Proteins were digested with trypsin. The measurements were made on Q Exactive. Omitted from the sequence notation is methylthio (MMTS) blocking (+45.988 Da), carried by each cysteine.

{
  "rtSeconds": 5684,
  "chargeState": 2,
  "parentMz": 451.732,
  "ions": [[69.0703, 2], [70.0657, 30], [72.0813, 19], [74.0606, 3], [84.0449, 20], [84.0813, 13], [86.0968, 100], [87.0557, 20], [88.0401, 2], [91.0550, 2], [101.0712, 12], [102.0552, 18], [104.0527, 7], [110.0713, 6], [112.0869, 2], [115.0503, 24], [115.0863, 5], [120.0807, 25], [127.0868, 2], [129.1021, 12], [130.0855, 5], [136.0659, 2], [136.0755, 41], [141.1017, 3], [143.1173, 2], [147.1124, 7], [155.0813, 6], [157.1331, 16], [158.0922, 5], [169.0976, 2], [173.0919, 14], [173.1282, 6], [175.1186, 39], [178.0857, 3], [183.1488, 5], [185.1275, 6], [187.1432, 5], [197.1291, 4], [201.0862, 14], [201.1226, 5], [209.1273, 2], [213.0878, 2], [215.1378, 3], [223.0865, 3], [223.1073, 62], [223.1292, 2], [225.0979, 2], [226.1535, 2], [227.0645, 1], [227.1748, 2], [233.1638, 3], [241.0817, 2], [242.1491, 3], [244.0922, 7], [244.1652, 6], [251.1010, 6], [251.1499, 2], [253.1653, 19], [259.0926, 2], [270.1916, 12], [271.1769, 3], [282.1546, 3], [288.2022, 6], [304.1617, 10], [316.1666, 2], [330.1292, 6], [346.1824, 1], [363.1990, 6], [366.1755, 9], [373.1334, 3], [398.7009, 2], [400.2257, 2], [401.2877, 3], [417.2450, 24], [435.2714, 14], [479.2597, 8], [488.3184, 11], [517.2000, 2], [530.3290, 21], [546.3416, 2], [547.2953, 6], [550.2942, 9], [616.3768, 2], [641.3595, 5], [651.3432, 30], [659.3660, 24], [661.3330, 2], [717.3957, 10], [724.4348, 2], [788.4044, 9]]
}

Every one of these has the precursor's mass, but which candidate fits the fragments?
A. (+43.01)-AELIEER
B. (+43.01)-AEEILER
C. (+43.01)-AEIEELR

Choice B ((+43.01)-AEEILER). Matched ions (b and y): 6 for A, 9 for B and 7 for C.

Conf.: fairly confident, 90%
Fragment matches:
| m/z | ion |
|---|---|
| 175.1186 | y1 |
| 304.1617 | y2 |
| 417.2450 | y3 |
| 530.3290 | y4 |
| 659.3660 | y5 |
| 788.4044 | y6 |
| 115.0503 | b1 |
| 244.0922 | b2 |
| 373.1334 | b3 |
| 158.0922 | y1-17 |
| 641.3595 | y5-18 |
| 87.0557 | a1 |
| 84.0449 | immonium E-18 |
| 86.0968 | immonium L/I |
| 102.0552 | immonium E |
| 112.0869 | immonium R-17 |